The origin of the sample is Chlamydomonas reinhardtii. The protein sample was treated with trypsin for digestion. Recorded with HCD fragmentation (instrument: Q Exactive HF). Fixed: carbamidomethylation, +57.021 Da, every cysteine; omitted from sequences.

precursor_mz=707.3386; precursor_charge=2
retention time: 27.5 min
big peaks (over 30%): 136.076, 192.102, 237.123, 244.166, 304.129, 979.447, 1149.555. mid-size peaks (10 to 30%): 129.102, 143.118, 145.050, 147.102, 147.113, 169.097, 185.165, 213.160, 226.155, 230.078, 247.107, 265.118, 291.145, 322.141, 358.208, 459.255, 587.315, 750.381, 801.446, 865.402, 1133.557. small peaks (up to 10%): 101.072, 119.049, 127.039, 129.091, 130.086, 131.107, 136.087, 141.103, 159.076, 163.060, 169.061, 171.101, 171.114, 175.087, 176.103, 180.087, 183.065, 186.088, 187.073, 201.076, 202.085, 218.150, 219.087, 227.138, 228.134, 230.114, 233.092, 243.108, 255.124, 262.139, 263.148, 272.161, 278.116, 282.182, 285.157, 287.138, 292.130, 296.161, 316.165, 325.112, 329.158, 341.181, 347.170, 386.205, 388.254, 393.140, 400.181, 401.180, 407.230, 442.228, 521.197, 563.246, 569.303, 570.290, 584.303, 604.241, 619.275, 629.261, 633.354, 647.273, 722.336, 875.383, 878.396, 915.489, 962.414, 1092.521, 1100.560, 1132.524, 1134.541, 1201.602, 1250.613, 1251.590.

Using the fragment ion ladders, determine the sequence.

The neutral mass is 1412.663 Da for the 2+ precursor at m/z 707.3386.

Starting from water plus a proton (19.018), the y series reads from the C-terminus:
y1 147.113: +128.095 = K
y2 244.166: +97.053 = P
y3 358.208: +114.042 = N
y4 459.255: +101.047 = T
y5 587.315: +128.060 = Q
y6 750.381: +163.066 = Y
y7 865.402: +115.021 = D
y8 979.447: +114.045 = N
y10 1149.555: +170.108 = a gap that fits A + V, or G + L/I (order open)
y11 1250.613: +101.058 = T
Subtract the last y ion from the whole peptide (MH+): 163.06 = Y

Series: b; read from: N-terminus; start: a proton (1.007):
b2 265.118: +264.111 = a gap that fits T + Y (order open)
b3 322.141: +57.023 = G

Between the cleavages of b 322.141 and y 979.447, by the precursor mass: 113.09 = L/I

The peptide YTGLNDYQTNPK is the match, with a theoretical mass of 1412.657 Da. Note that the steps do not separate L from I.

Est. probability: 0.99
Identified fragments: 147.11: y1 +K; 244.17: y2 +P; 358.21: y3 +N; 459.26: y4 +T; 587.32: y5 +Q; 750.38: y6 +Y; 865.40: y7 +D; 979.45: y8 +N; 1149.56: y10 +GL; 1250.61: y11 +T; 265.12: b2 +YT; 322.14: b3 +G; 129.10: y1-H2O; 130.09: y1-NH3; 226.16: y2-H2O; 227.14: y2-NH3; 341.18: y3-NH3; 442.23: y4-NH3; 569.30: y5-H2O; 570.29: y5-NH3; 962.41: y8-NH3; 1132.52: y10-NH3; 247.11: b2-H2O; 304.13: b3-H2O; 647.27: b6-NH3; 237.12: a2; 143.12: int(GL-CO); 159.08: int(TG); 171.11: int(GL); 228.13: int(LN); 230.08: int(ND); 230.11: int(QT); 272.16: int(TGL); 285.16: int(GLN); 292.13: int(YQ); 386.21: int(TGLN); 393.14: int(NDY); 400.18: int(GLND); 521.20: int(NDYQ); 101.07: immonium Q; 136.08: immonium Y
Another precursor seems to contribute: LVTGQNPASSAAVAK, 2+, precursor 707.39. Ions: 213.16: b2; 218.15: y2; 388.25: y4; 633.35: y7; 801.45: y9; 915.49: y10